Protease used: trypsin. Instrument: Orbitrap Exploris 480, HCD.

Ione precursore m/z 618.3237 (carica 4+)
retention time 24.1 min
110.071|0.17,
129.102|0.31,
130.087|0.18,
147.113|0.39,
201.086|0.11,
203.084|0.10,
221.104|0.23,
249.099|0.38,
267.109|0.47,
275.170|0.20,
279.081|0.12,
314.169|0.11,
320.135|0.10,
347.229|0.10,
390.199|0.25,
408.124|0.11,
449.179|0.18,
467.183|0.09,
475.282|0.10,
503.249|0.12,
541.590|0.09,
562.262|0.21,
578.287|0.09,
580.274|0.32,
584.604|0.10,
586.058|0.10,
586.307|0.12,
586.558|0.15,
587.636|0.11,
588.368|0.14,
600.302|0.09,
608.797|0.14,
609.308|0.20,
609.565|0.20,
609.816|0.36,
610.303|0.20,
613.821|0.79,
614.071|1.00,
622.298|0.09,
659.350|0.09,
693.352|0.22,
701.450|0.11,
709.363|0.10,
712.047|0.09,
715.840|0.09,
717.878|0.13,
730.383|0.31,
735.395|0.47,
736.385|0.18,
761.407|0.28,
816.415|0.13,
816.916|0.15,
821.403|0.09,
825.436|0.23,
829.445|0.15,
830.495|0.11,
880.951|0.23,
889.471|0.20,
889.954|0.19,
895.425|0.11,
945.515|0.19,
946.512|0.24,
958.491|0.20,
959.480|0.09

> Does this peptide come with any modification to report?
No.

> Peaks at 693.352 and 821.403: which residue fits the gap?
The residue mass of glutamine (Q) is 128.059, which matches the gap of 128.051.

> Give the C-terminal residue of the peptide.
That is lysine (K).

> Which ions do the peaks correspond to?
m/z 147.113: y1 +K
m/z 347.229: y3 +TV
m/z 475.282: y4 +Q
m/z 588.368: y5 +L
m/z 701.450: y6 +I
m/z 830.495: y7 +E
m/z 945.515: y8 +D
m/z 717.878: y12++
m/z 761.407: y13++ +S
m/z 825.436: y14++ +Q
m/z 889.471: y15++ +Q
m/z 735.395: y19+++
m/z 586.058: y20++++ +H
m/z 267.109: b2 +EH
m/z 467.183: b4 +AE
m/z 580.274: b5 +L
m/z 693.352: b6 +L
m/z 821.403: b7 +Q
m/z 129.102: y1-H2O
m/z 130.087: y1-NH3
m/z 709.363: y12-NH3++
m/z 816.415: y14-H2O++
m/z 816.916: y14-NH3++
m/z 880.951: y15-NH3++
m/z 249.099: b2-H2O
m/z 320.135: b3-H2O
m/z 449.179: b4-H2O
m/z 562.262: b5-H2O
m/z 578.287: b10-H2O++
m/z 622.298: b11-NH3++
m/z 613.821: p-H2O++++
m/z 614.071: p-NH3++++
m/z 201.086: internal-AE
m/z 314.169: internal-AEL
m/z 110.071: Imm-H
m/z 586.307: y20++++ 13C
m/z 586.558: y20++++ 13C2

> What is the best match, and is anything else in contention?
{"EHAELLQQSHSHKDEILQTVK": 0.99}